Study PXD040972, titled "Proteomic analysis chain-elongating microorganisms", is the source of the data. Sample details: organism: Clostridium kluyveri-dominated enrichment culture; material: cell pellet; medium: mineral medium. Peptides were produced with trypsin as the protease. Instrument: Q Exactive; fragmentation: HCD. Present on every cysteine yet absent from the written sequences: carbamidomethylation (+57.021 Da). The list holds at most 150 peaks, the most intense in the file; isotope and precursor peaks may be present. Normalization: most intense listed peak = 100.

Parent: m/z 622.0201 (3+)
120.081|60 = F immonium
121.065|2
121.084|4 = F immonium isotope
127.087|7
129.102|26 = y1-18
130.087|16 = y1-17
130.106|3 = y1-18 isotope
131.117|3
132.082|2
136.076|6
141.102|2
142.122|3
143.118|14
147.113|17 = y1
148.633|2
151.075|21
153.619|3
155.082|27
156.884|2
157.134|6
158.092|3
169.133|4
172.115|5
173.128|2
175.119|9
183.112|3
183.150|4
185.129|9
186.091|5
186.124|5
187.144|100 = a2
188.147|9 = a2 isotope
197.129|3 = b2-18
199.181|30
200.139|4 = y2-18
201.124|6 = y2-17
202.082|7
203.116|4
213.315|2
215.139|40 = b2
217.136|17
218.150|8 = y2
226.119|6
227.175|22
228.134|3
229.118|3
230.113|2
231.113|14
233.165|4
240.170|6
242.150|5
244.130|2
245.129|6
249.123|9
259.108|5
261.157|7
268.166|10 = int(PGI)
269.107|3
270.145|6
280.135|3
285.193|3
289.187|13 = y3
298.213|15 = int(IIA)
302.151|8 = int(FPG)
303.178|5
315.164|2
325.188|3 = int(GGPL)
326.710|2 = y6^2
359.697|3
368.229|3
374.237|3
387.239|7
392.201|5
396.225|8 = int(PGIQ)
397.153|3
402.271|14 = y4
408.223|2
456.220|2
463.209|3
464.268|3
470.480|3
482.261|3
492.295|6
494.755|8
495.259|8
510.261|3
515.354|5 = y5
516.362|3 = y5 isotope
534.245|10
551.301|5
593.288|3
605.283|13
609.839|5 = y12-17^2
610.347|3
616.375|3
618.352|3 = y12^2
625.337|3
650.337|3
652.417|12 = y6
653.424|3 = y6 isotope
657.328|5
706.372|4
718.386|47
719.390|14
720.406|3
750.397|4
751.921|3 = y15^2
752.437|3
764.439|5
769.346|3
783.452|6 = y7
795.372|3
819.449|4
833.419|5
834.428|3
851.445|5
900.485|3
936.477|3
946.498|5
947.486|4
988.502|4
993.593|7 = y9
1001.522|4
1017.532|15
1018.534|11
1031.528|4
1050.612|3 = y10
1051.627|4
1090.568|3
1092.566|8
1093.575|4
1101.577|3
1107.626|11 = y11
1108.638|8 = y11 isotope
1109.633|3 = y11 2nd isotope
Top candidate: TIFPGIQGGPLMHIIAAK
Estimated probability: 99%
Competing matches: none close
Calculated mass: 1863.0441 Da; Intensity explained: 42%; Backbone bonds with an ion: 13 of 17; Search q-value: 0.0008; Order not fixed by the main ion series: T1-I2, P4-I6, P10-L11